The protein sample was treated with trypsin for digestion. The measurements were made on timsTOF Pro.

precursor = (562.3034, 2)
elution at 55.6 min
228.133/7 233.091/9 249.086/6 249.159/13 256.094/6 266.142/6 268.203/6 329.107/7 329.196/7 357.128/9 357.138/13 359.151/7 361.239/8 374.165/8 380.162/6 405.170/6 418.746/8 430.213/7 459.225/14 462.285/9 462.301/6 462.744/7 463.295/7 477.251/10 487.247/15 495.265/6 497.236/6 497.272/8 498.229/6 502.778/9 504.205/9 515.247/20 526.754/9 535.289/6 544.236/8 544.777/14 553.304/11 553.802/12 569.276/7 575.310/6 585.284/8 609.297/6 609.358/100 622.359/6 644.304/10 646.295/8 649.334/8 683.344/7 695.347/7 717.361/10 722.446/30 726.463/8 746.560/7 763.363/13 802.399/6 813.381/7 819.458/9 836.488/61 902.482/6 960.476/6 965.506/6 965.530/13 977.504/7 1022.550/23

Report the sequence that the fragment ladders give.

Precursor: m/z 562.3034; charge: 2+; neutral mass: 1122.592 Da.

y ladder from the C-terminus, baseline water + proton = 19.018:
y? 361.239: +342.221 = a gap that this step does not resolve
y? 609.358: +248.119 = tentatively F + T, order unknown
y? 722.446: +113.088 = L/I
y? 836.488: +114.042 = N
y? 965.530: +129.042 = E
y? 1022.550: +57.020 = G
From: last y ion; to: whole peptide (MH+); difference: 101.05 = T

Stepping through the b ions from the N-terminus, beginning from a proton (1.007):
b? 515.247: +514.240 = a gap that this step does not resolve
b? 763.363: +248.116 = tentatively F + T, order unknown
b? 977.504: +214.141 = tentatively L/I + T, order unknown
MH+ - H2O - last b ion: 128.08 = K

Together the steps give TGENL(248.116 Da)(214.141 Da)K, with each open stretch written as its mass. L = Leu or Ile.

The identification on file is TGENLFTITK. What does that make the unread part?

248.116 Da is FT, whose residues add up to 248.116.
214.141 Da is IT, whose residues add up to 214.132.
Peptide mass: 1122.592 Da (calculated).

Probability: 99%
Fragment matches: 228.13 is internal-NL, 361.24 is y3, 418.75 is y7^2, 497.24 is b5-H2O, 502.78 is y9-H2O^2, 515.25 is b5, 553.30 is precursor-H2O^2, 553.80 is precursor-H2O^2 13C, 609.36 is y5, 644.30 is b6-H2O, 722.45 is y6, 763.36 is b7, 819.46 is y7-NH3, 836.49 is y7, 960.48 is b9-NH3, 965.53 is y8, 977.50 is b9, 1022.55 is y9